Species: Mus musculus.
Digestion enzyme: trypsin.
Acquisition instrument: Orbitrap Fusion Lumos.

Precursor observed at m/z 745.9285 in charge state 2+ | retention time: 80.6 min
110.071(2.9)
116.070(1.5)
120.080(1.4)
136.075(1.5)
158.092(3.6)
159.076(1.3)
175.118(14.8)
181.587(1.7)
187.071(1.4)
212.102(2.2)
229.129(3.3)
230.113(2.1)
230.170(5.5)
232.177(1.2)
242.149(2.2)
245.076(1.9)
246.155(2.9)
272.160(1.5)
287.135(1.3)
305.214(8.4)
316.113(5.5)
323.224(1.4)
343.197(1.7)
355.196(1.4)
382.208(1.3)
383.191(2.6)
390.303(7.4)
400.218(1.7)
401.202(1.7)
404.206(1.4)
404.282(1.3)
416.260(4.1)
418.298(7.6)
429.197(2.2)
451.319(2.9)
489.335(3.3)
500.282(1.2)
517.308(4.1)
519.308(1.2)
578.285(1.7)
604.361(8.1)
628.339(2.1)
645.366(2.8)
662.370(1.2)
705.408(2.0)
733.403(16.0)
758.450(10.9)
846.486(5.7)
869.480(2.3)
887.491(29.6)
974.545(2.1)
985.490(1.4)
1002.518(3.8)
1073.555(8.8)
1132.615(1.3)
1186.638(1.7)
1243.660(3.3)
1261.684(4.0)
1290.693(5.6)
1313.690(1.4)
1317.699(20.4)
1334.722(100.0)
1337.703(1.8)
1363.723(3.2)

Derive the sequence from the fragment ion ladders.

Precursor record: m/z 745.9285 | charge 2+ | neutral mass 1489.842 Da.

The y series is read from the C-terminus and starts from water plus a proton (19.018):
y1 175.118: +156.100 = R
y2 246.155: +71.037 = A
y4 416.260: +170.105 = tentatively A + V, or G + L/I, order unknown
y5 517.308: +101.048 = T
y6 645.366: +128.058 = Q
y7 758.450: +113.084 = L/I
y8 887.491: +129.041 = E
y9 1002.518: +115.027 = D
y10 1073.555: +71.037 = A
End of the y ladder to MH+: 417.29 = L/I with the terminal +304.21

For the b series, read from the N-terminus and start from a proton (1.007):
b1 418.298: +417.291 = L/I with the terminal +304.21
b2 489.335: +71.037 = A
b3 604.361: +115.026 = D
b4 733.403: +129.042 = E
b5 846.486: +113.083 = L/I
b6 974.545: +128.059 = Q
b8 1132.615: +158.070 = tentatively A + S, or G + T, order unknown
Taking water and the last b ion from MH+ leaves 340.22 = unidentified residues

From b 1132.615, y 416.260 and the neutral mass: 57.02 = G
From b 1132.615, y 246.155 and the neutral mass: 113.09 = L/I

Peptide matched to the spectrum: [+304.2071]-IADEIQTGLAR, computed mass 1489.842 Da. Note that the steps do not separate L from I.

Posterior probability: 99%
Annotated peaks: y1-NH3 158.092 | int. TG 159.076 | y1 175.118 | int. AD 187.071 | int. QT-H2O 212.102 | y2-NH3 229.129 | int. QT 230.113 | int. IQ 242.149 | int. DE 245.076 | y2 246.155 | int. TGL 272.160 | int. QTG 287.135 | cleaved tag 305.214 | int. ADE 316.113 | int. IQT 343.197 | a1 390.303 | int. IQTG 400.218 | y4 416.260 | b1 418.298 | int. ADEI 429.197 | b2 489.335 | y5-NH3 500.282 | y5 517.308 | b3 604.361 | y6-NH3 628.339 | y6 645.366 | a4 705.408 | b4 733.403 | y7 758.450 | b5 846.486 | y8-H2O 869.480 | y8 887.491 | b6 974.545 | y9-NH3 985.490 | y9 1002.518 | y10 1073.555 | b8 1132.615